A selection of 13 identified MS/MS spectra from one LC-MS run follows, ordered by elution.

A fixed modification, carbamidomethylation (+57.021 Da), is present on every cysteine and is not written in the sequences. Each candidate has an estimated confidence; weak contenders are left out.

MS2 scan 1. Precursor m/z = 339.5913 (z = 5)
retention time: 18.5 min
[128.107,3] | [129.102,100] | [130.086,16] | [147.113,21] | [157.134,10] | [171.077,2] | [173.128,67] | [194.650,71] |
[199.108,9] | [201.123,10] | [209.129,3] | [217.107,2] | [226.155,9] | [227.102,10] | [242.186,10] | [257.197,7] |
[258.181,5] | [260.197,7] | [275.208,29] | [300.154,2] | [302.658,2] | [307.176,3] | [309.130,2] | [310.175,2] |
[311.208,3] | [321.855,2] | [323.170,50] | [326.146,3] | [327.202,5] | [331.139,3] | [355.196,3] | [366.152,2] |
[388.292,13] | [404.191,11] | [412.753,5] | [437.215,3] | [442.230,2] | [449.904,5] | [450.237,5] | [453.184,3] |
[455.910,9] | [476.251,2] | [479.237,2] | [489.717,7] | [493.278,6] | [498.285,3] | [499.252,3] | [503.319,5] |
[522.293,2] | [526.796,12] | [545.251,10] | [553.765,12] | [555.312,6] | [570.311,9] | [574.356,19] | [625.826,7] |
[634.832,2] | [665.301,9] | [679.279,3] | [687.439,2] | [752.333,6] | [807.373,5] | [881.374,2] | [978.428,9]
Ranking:
1. SLKPESGGNHIADLKK: 0.99
Chemical formula: C73H124N22O24; Source protein: Tyrosine-protein kinase JAK1 (JAK1, P23458); Protein positions: 909-924; Precursor neutral mass: 1692.920 Da
Peaks accounted for: y1-18 at 129.102, y1-17 at 130.086, y1 at 147.113, a2 at 173.128, y3^2 at 194.650, internal PE-28 at 199.108, b2 at 201.123, internal KP at 226.155, internal PE at 227.102, internal LK at 242.186, y2-18 at 257.197, y2-17 at 258.181, y2 at 275.208, internal IAD at 300.154, internal GNH at 309.130, b3-18 at 311.208, internal KPE at 355.196, internal GGNH at 366.152, y3 at 388.292, y7^2 at 412.753, internal HIAD at 437.215, internal KPES at 442.230, y13^3 at 455.910, y9^2 at 498.285, y4 at 503.319, y10^2 at 526.796, b5 at 555.312, y11^2 at 570.311, y5 at 574.356, y12-18^2 at 625.826, y12^2 at 634.832, y6 at 687.439

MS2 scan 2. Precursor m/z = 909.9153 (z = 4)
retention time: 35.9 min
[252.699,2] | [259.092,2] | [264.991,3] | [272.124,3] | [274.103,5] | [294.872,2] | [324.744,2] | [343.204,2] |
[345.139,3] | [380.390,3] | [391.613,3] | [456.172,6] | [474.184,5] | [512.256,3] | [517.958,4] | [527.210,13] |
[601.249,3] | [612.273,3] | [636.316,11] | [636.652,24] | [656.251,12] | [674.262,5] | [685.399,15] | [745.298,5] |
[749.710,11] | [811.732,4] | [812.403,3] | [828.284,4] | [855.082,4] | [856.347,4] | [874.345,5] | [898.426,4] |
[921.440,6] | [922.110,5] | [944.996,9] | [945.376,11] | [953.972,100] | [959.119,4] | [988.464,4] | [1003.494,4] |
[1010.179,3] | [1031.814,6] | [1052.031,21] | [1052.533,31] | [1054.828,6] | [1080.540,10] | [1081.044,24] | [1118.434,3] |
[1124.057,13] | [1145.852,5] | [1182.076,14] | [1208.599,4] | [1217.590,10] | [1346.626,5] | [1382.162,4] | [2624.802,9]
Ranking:
1. EASGEAEAEAEEADSGPVPGGERPAGEGQGEPTSRPK with an M+1 precursor: 0.90
Chemical formula: C147H231N45O63; Source protein: Calmodulin-regulated spectrin-associated protein 3 (CAMSAP3, Q9P1Y5); Protein positions: 644-680; Precursor neutral mass: 3635.632 Da (M+1 peak)
Peaks accounted for: internal EE at 259.092, internal AEA at 272.124, internal SGE at 274.103, y6^2 at 343.204, b4 at 345.139, b5-18 at 456.172, b5 at 474.184, b6-18 at 527.210, y19^3 at 636.316, y19^3 isotope at 636.652, b7-18 at 656.251, b7 at 674.262, y6 at 685.399, b8 at 745.298, y23^3 at 749.710, y25^3 at 811.732, b9 at 874.345, y28^3 at 921.440, b10 at 945.376, y19^2 at 953.972, y20^2 at 1003.494, y21^2 at 1052.031, y21^2 isotope at 1052.533, y32^3 at 1054.828, y22^2 at 1080.540, y22^2 isotope at 1081.044, y23^2 at 1124.057, y35^3 at 1145.852

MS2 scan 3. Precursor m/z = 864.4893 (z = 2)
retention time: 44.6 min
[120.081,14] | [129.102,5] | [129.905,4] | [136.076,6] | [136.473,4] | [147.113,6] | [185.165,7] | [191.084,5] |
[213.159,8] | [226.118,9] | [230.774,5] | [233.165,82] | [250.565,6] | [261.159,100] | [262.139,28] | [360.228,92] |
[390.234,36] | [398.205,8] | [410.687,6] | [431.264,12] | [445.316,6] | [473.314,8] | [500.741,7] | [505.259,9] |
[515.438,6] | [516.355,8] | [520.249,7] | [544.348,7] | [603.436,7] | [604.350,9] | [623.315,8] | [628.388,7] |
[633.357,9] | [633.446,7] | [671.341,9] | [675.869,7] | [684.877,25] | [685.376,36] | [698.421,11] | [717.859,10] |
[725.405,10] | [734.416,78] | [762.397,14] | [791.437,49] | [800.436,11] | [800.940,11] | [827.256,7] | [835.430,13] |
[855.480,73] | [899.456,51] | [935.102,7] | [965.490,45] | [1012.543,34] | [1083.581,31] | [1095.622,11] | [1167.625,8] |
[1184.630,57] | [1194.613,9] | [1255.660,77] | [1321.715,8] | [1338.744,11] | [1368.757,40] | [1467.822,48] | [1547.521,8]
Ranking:
1. FIVLATALHEKDKDK: 0.99
Chemical formula: C79H130N20O23; Source protein: Rho guanine nucleotide exchange factor 10 (ARHGEF10, O15013); Protein positions: 1214-1228; Precursor neutral mass: 1726.964 Da
Peaks accounted for: F immonium at 120.081, y1-18 at 129.102, y1 at 147.113, internal IV-28 at 185.165, internal IV at 213.159, a2 at 233.165, b2 at 261.159, y2 at 262.139, b3 at 360.228, y3 at 390.234, a4 at 445.316, b4 at 473.314, y4 at 505.259, a5 at 516.355, b5 at 544.348, y5 at 633.357, y12-18^2 at 675.869, y12^2 at 684.877, y12^2 isotope at 685.376, b7-18 at 698.421, b13-17^2 at 725.405, y13^2 at 734.416, y6 at 762.397, b14^2 at 791.437, prec-18^2 at 855.480, y7 at 899.456, y8 at 1012.543, y9 at 1083.581, b10 at 1095.622, y10 at 1184.630, y11 at 1255.660, b12-17 at 1321.715, b12 at 1338.744, y12 at 1368.757, y13 at 1467.822

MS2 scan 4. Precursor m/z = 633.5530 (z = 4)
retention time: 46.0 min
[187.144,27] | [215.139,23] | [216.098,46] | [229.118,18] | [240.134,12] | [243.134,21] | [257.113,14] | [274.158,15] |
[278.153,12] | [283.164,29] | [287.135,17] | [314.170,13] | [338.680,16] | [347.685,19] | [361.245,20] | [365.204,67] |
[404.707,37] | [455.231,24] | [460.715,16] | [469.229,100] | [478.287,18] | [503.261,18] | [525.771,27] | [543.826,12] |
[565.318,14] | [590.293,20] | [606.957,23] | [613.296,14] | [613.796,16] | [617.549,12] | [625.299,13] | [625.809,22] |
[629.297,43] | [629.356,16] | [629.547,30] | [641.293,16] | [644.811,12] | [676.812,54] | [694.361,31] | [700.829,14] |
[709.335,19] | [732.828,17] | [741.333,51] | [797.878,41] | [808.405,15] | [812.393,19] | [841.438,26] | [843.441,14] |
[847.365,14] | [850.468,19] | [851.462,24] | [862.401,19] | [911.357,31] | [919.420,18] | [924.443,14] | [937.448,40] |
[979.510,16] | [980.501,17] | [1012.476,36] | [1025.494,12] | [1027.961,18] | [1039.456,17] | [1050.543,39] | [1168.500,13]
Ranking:
1. RAHLSENELEALEKNDM(+15.99)EQMK: 0.95
Chemical formula: C103H171N31O39S2; Source protein: RNA-binding protein 10 (RBM10, P98175); Protein positions: 793-813; Precursor neutral mass: 2530.183 Da
Peaks accounted for: internal EL-28 at 215.139, internal EL at 243.134, b5-18^2 at 274.158, y2 at 278.153, b5^2 at 283.164, internal LEA at 314.170, b6-18^2 at 338.680, b6^2 at 347.685, b3 at 365.204, b7^2 at 404.707, b12^3 at 455.231, b8-17^2 at 460.715, b8^2 at 469.229, b4 at 478.287, b9^2 at 525.771, b5 at 565.318, b10^2 at 590.293, prec-64^4 at 617.549, b11^2 at 625.809, prec-17^4 at 629.297, prec-17^4 isotope at 629.547, y10^2 at 641.293, y11-64^2 at 644.811, y11^2 at 676.812, b6 at 694.361, b18^3 at 709.335, y12-17^2 at 732.828, y12^2 at 741.333, y13^2 at 797.878, b7 at 808.405, y7-64 at 847.365, y14^2 at 862.401, y7 at 911.357, y15^2 at 919.420, b8 at 937.448, y8 at 1039.456, b9 at 1050.543, y9 at 1168.500

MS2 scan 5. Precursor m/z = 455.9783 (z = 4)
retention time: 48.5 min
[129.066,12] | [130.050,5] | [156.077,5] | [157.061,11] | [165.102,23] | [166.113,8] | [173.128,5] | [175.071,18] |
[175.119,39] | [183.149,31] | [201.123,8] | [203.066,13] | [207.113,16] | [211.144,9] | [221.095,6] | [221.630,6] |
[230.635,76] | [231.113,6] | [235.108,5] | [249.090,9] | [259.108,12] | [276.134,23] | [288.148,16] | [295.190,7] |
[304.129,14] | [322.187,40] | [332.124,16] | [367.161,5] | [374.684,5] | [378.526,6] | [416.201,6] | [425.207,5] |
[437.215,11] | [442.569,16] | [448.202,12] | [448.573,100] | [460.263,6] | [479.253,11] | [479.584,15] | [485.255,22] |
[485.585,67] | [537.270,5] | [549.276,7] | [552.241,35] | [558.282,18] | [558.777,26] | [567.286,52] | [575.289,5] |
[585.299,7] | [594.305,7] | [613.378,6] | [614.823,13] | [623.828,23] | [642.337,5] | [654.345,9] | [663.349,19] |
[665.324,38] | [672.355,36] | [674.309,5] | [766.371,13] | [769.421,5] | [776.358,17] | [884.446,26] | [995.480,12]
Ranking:
1. N(+0.98)SFQPISSLRDDERR: 0.98
Chemical formula: C75H121N25O28; Source protein: RNA-binding protein 10 (RBM10, P98175); Protein positions: 671-685; Precursor neutral mass: 1819.884 Da
Peaks accounted for: y2^2 at 166.113, internal IS-28 at 173.128, a2 at 175.071, y1 at 175.119, internal PI-28 at 183.149, internal IS at 201.123, b2 at 203.066, internal SF-28 at 207.113, internal PI at 211.144, y3-18^2 at 221.630, y3^2 at 230.635, internal SF at 235.108, internal FQ at 276.134, y4^2 at 288.148, b3-18 at 332.124, y9^3 at 378.526, y11^3 at 448.573, y3 at 460.263, y9-18^2 at 558.282, y9-17^2 at 558.777, y9^2 at 567.286, y4 at 575.289, y10-18^2 at 614.823, y10^2 at 623.828, y11-18^2 at 663.349, y11^2 at 672.355

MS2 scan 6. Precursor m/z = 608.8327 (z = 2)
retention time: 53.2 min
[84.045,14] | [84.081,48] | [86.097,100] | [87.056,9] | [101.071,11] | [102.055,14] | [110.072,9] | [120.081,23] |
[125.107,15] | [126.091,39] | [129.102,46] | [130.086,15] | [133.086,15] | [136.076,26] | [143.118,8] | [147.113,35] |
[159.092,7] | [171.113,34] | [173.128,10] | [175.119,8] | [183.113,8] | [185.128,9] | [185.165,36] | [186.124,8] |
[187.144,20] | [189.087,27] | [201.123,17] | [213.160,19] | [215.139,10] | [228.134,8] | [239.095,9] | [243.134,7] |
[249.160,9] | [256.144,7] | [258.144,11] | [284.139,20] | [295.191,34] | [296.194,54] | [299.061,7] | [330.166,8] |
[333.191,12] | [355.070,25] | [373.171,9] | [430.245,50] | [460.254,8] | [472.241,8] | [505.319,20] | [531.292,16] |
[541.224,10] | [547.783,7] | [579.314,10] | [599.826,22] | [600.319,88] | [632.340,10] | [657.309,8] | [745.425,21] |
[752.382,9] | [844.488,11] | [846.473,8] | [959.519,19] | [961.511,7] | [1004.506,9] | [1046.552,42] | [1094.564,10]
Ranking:
1. (+42.01)-KSDVLTTPWK: 0.99
Chemical formula: C56H89N13O17; Source protein: Tyrosine-protein kinase JAK1 (JAK1, P23458); Protein positions: 682-691; Precursor neutral mass: 1215.651 Da
Peaks accounted for: K-17 immonium at 84.081, L/I immonium at 86.097, y1-18 at 129.102, y1-17 at 130.086, a1 at 143.118, y1 at 147.113, W immonium at 159.092, b1 at 171.113, internal VL-28 at 185.165, internal LT-28 at 187.144, internal VL at 213.160, internal LT at 215.139, internal PW-28 at 256.144, b2 at 258.144, internal PW at 284.139, y2 at 333.191, b3 at 373.171, y3 at 430.245, b4 at 472.241, y4 at 531.292, prec-18^2 at 599.826, prec-17^2 at 600.319, y5 at 632.340, y6 at 745.425, y7 at 844.488, y8 at 959.519, y9 at 1046.552

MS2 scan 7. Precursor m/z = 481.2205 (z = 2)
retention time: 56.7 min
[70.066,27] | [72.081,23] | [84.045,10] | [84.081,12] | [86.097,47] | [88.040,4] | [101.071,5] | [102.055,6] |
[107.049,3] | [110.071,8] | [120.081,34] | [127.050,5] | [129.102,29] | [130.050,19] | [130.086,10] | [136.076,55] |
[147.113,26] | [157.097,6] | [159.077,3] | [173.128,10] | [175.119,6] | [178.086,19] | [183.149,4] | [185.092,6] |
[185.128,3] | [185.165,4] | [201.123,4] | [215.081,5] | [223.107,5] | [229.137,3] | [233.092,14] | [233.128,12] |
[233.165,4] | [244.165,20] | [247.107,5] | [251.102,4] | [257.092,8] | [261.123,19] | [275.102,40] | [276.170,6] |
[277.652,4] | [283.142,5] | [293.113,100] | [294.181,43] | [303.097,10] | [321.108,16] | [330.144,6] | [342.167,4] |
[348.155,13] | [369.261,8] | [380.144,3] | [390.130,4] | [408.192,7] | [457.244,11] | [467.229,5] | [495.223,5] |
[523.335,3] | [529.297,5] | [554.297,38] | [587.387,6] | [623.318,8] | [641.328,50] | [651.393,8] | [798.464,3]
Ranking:
1. (+42.01)-DYSPYFK: 0.99
Chemical formula: C47H60N8O14; Precursor neutral mass: 960.426 Da
Peaks accounted for: P immonium at 70.066, K-17 immonium at 84.081, D immonium at 88.040, F immonium at 120.081, y1-18 at 129.102, a1 at 130.050, y1-17 at 130.086, Y immonium at 136.076, y1 at 147.113, internal SP-28 at 157.097, internal SP at 185.092, internal YS-28 at 223.107, internal YS-18 at 233.092, internal PY-28 at 233.128, internal YS at 251.102, internal PY at 261.123, y2-18 at 276.170, y4^2 at 277.652, a2 at 293.113, y2 at 294.181, b2-18 at 303.097, b2 at 321.108, internal YSP-18 at 330.144, internal YSP at 348.155, a3 at 380.144, b3-18 at 390.130, internal PYF at 408.192, y3 at 457.244, internal SPYF at 495.223, y4 at 554.297, y5-18 at 623.318, y5 at 641.328

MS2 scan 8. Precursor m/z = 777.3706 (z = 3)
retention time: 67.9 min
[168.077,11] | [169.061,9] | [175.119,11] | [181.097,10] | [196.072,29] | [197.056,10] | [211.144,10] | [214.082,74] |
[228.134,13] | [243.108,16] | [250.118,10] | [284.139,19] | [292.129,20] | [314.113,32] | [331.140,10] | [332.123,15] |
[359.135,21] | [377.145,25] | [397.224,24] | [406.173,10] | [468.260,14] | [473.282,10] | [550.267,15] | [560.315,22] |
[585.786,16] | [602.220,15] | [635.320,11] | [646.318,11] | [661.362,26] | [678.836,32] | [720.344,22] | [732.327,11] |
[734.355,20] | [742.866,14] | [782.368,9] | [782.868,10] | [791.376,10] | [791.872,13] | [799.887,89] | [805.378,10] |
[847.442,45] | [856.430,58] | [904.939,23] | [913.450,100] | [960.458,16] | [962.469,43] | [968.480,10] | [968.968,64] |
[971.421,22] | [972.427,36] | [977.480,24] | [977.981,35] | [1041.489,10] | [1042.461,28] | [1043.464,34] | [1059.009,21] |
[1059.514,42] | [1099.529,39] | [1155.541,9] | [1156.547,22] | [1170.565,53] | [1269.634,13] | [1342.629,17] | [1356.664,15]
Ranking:
1. (+42.01)-GNYQNLNQSVAHDWTSGLQR: 0.99
Chemical formula: C99H148N32O34; Source protein: Rho guanine nucleotide exchange factor 10 (ARHGEF10, O15013); Protein positions: 775-794; Precursor neutral mass: 2329.090 Da
Peaks accounted for: y1 at 175.119, b2-18 at 196.072, b2-17 at 197.056, b2 at 214.082, internal NL at 228.134, internal QN at 243.108, internal YQ at 292.129, b3-18 at 359.135, b3 at 377.145, internal NYQ at 406.173, y4 at 473.282, y9^2 at 550.267, y5 at 560.315, y10^2 at 585.786, b5-17 at 602.220, y11^2 at 635.320, y6 at 661.362, y12^2 at 678.836, b6 at 732.327, y13-17^2 at 734.355, y13^2 at 742.866, y14-17^2 at 791.376, y14-17^2 isotope at 791.872, y14^2 at 799.887, y7 at 847.442, y15^2 at 856.430, y16-17^2 at 904.939, y16^2 at 913.450, y8 at 962.469, y17-18^2 at 968.480, y17-17^2 at 968.968, y17^2 at 977.480, y17^2 isotope at 977.981, y18^2 at 1059.009, y18^2 isotope at 1059.514, y9 at 1099.529, y10 at 1170.565, y11 at 1269.634, y12 at 1356.664

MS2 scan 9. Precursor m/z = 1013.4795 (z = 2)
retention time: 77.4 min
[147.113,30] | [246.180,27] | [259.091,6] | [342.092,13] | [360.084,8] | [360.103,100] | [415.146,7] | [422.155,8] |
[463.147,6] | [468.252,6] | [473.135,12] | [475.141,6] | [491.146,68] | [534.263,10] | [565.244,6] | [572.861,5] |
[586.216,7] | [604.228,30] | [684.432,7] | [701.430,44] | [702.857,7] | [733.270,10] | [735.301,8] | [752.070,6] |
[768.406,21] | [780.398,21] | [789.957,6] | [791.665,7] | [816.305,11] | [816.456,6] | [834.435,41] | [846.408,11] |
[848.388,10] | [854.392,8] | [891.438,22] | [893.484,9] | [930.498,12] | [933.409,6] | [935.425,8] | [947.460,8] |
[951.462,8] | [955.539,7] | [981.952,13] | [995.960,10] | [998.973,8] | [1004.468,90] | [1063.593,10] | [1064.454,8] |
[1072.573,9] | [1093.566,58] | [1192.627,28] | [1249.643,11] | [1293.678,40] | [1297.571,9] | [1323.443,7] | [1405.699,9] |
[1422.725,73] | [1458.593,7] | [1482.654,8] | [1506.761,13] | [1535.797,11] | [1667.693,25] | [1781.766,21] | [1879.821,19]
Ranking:
1. (+42.01)-SDDMIETVYNDRGEIVK: 0.99
Chemical formula: C85H136N22O33S; Source protein: Rho guanine nucleotide exchange factor 10 (ARHGEF10, O15013); Protein positions: 644-660; Precursor neutral mass: 2024.944 Da
Peaks accounted for: y1 at 147.113, y2 at 246.180, b3-18 at 342.092, b3 at 360.103, a4 at 463.147, b4-18 at 473.135, b4 at 491.146, b5-18 at 586.216, b5 at 604.228, y6 at 701.430, y12-18^2 at 702.857, b6 at 733.270, y13^2 at 768.406, b7-18 at 816.305, y7 at 816.456, y15^2 at 891.438, y8 at 930.498, prec-18^2 at 1004.468, y9 at 1093.566, y10 at 1192.627, y11 at 1293.678, y12-17 at 1405.699, y12 at 1422.725, y13 at 1535.797, b14 at 1667.693, b16 at 1879.821

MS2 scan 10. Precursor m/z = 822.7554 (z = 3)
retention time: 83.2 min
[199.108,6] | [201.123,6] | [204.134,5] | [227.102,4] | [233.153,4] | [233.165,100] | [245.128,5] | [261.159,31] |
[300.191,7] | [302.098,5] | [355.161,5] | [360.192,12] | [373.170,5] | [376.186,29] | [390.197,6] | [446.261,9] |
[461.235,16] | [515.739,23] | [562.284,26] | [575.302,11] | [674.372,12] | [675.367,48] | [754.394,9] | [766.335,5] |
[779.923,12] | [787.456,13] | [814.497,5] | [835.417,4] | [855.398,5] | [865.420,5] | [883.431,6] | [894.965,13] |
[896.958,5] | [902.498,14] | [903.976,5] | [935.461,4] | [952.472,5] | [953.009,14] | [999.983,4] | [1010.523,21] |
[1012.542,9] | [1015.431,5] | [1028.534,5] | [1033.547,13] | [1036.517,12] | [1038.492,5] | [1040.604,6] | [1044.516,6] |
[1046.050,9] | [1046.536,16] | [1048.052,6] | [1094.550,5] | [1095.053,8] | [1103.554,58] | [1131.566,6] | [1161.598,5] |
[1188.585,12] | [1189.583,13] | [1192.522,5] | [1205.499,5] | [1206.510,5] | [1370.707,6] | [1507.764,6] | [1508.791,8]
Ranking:
1. FLN(+0.98)ADVQGIHSENGPVLVEELGK: 0.99
Chemical formula: C109H172N28O37; Source protein: OTU domain-containing protein 4 (OTUD4, Q01804); Protein positions: 300-322; Precursor neutral mass: 2465.244 Da
Peaks accounted for: y2 at 204.134, a2 at 233.165, b2 at 261.159, y3-17 at 300.191, internal N(+0.98)AD at 302.098, b3 at 376.186, y4 at 446.261, y5 at 575.302, y6 at 674.372, y14^2 at 754.394, y7 at 787.456, y17-17^2 at 894.965, b17^2 at 896.958, y18^2 at 953.009, y19^2 at 1010.523, y10 at 1040.604, y20^2 at 1046.050, y21-18^2 at 1094.550, y21-17^2 at 1095.053, y21^2 at 1103.554, y13 at 1370.707, y14 at 1507.764

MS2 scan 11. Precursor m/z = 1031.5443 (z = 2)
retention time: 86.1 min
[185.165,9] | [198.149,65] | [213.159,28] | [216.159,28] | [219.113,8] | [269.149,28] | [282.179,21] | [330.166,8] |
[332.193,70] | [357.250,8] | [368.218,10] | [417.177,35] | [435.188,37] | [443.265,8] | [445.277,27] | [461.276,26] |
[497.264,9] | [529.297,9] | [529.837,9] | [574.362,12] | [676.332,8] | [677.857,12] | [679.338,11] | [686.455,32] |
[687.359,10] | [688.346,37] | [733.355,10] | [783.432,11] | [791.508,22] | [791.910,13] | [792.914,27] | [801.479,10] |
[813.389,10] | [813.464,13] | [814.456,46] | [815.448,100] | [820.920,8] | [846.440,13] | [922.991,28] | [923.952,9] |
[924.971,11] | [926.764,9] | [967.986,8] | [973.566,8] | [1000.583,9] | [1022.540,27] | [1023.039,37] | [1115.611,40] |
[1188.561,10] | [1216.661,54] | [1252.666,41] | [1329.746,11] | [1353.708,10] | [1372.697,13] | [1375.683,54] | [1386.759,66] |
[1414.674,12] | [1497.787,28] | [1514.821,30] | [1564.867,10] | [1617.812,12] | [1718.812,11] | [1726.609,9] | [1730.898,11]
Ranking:
1. AFSEIQGLTDQADKLIGQK: 0.99
Chemical formula: C90H148N24O31; Source protein: MAX gene-associated protein (MGA, Q8IWI9); Protein positions: 2467-2485; Precursor neutral mass: 2061.074 Da
Peaks accounted for: b2 at 219.113, internal SEI at 330.166, y3 at 332.193, b4-18 at 417.177, b4 at 435.188, y4 at 445.277, b6 at 676.332, y6 at 686.455, b7 at 733.355, y7 at 801.479, y15^2 at 814.456, b8 at 846.440, y9 at 1000.583, prec-18^2 at 1022.540, prec-17^2 at 1023.039, y10 at 1115.611, y11 at 1216.661, y12 at 1329.746, y13 at 1386.759, y14-17 at 1497.787, y14 at 1514.821, b15 at 1617.812, b16 at 1730.898

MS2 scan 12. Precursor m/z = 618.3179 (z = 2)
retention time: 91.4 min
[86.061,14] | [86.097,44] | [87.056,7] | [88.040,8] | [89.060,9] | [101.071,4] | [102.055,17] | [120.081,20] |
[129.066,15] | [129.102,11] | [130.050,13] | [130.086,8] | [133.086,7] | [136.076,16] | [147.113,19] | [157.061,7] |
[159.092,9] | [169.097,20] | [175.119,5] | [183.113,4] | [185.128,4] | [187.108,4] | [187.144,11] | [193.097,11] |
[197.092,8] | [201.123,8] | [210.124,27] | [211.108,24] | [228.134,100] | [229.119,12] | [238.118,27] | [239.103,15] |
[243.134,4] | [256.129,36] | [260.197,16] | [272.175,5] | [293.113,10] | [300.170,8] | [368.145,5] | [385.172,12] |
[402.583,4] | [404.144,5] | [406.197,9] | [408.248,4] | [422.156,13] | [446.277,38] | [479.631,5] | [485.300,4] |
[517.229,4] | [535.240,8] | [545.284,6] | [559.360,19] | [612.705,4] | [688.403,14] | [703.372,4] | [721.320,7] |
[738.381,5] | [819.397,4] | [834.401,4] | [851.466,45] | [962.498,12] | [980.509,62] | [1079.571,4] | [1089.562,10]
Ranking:
1. (+42.01)-NVEYEIWLK: 0.99
Chemical formula: C59H86N12O17; Source protein: OTU domain-containing protein 4 (OTUD4, Q01804); Protein positions: 258-266; Precursor neutral mass: 1234.621 Da
Peaks accounted for: L/I immonium at 86.097, N immonium at 87.056, E immonium at 102.055, a1 at 129.066, y1-18 at 129.102, y1-17 at 130.086, Y immonium at 136.076, y1 at 147.113, b1 at 157.061, W immonium at 159.092, internal VE-28 at 201.123, internal VE-18 at 211.108, a2 at 228.134, internal VE at 229.119, b2-18 at 238.118, b2-17 at 239.103, internal EI at 243.134, b2 at 256.129, y2 at 260.197, internal IW-28 at 272.175, internal EY at 293.113, internal IW at 300.170, b3-17 at 368.145, b3 at 385.172, internal EYE-18 at 404.144, internal YEI at 406.197, internal EYE at 422.156, y3 at 446.277, internal EYEI at 535.240, y4 at 559.360, y5 at 688.403, y6 at 851.466, y7-18 at 962.498, y7 at 980.509, y8 at 1079.571

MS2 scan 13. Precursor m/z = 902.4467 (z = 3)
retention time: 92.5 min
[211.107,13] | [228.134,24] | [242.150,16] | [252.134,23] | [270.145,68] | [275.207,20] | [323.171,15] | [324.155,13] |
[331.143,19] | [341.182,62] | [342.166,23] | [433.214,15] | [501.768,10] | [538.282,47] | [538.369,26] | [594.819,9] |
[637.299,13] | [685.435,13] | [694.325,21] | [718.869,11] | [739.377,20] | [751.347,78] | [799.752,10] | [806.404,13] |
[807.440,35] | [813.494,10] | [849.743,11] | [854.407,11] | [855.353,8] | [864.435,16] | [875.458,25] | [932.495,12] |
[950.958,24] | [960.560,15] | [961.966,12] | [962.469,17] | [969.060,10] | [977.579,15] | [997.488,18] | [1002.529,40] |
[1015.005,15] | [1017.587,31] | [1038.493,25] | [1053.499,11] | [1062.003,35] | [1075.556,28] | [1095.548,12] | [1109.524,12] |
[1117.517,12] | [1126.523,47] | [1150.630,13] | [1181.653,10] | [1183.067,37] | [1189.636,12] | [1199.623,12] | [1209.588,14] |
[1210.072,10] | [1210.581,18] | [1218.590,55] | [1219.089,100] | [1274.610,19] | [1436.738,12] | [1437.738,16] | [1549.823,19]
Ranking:
1. (+42.01)-VQALEEANNDLENKIQDWYDKK: 0.90
Chemical formula: C118H181N31O42; Source protein: Keratin, type I cytoskeletal 9 (KRT9, P35527); Protein positions: 171-192; Precursor neutral mass: 2704.318 Da
Peaks accounted for: a2 at 242.150, b2-18 at 252.134, b2 at 270.145, y2 at 275.207, b3-18 at 323.171, b3-17 at 324.155, b3 at 341.182, y5 at 739.377, y6 at 854.407, y15^2 at 961.966, y15^2 isotope at 962.469, y16^2 at 997.488, y17-17^2 at 1053.499, y17^2 at 1062.003, y8 at 1095.548, y18-18^2 at 1117.517, y19^2 at 1183.067, y20-18^2 at 1209.588, y20-17^2 at 1210.072, y20-17^2 isotope at 1210.581, y20^2 at 1218.590, y20^2 isotope at 1219.089

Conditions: Sample: Homo sapiens. The study maps TNF-alpha signaling in A549 human lung carcinoma cells using SILAC-based quantitative proteomics: a phosphoproteome time course, ubiquitin remnant (diGly) profiling after 5 and 15 min TNF-alpha, and temporal pull-downs of the FLAG-TNF receptor signaling complex. A further SILAC pull-down compares the complex after SPATA2 knockdown with control siRNA. Each run holds a mix of SILAC-labelled conditions. Experimental condition: strain: A549; material: cells; treatment: TNF-alpha; extract: FLAG-TNF receptor complex pull-down, in-gel digestion; method: SILAC labelling; fraction: 2. Digestion protease: trypsin. The peptide ions were fragmented by HCD.